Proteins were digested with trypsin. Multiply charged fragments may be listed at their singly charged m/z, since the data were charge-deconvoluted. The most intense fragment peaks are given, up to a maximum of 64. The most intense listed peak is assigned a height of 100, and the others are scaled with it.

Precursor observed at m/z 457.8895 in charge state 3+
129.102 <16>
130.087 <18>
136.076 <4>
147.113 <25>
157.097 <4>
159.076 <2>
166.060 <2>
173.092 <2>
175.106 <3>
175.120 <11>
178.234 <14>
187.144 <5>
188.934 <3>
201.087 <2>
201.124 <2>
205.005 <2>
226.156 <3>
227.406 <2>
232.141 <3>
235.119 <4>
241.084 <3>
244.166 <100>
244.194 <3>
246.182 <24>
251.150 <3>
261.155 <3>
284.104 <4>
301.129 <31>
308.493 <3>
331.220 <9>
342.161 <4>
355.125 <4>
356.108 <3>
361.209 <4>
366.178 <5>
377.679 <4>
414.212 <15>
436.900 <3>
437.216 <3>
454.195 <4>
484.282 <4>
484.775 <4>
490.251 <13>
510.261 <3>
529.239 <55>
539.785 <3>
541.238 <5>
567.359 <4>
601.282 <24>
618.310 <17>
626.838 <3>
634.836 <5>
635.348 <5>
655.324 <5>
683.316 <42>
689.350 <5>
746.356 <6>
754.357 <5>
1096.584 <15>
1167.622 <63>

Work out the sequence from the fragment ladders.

Taking the precursor at m/z 457.8895 with its charge of 3+, we get a neutral mass of 1370.647 Da.

y series (read from the C-terminus; start 19.018, water plus a proton):
y1 147.113: +128.095 = K
y2 246.182: +99.069 = V
y3 361.209: +115.027 = D
y4 490.251: +129.042 = E
y5 618.310: +128.059 = Q
y6 689.350: +71.040 = A
Difference between MH+ and the last y ion: 682.30 = an unassigned stretch

Here is the b series, read from the N-terminus and starting from a proton (1.007):
b2 301.129: +300.122 = perhaps H + Y, or N + W (order unknown)
b3 414.212: +113.083 = L/I
b4 529.239: +115.027 = D
b6 683.316: +154.077 = perhaps G + P (order unknown)
b7 754.357: +71.041 = A

Result: <gap 300.122>LD<gap 154.077>AQEDVK, incomplete where a mass is shown. L stands for leucine or isoleucine, which have the same mass.

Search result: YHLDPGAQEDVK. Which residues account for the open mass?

YH accounts for the 300.122 gap (calc. 300.122).
PG accounts for the 154.077 gap (calc. 154.074).
Total: 1370.647 Da calculated, 1370.647 Da from the precursor.

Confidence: confident, 99%
Assignments: b4 (529.239) | b6 (683.316) | b2 (301.129) | y1 (147.113) | y5-NH3 (601.282) | y2 (246.182) | y1-NH3 (130.087) | y5 (618.310) | y1-H2O (129.102) | b3 (414.212) | y4 (490.251) | y6 (689.350) | b7 (754.357) | int(HLD) (366.178) | a6 (655.324) | b6^2+ (342.161) | b7^2+ (377.679) | y3 (361.209) | Imm-Y (136.076) | int(HL) (251.150)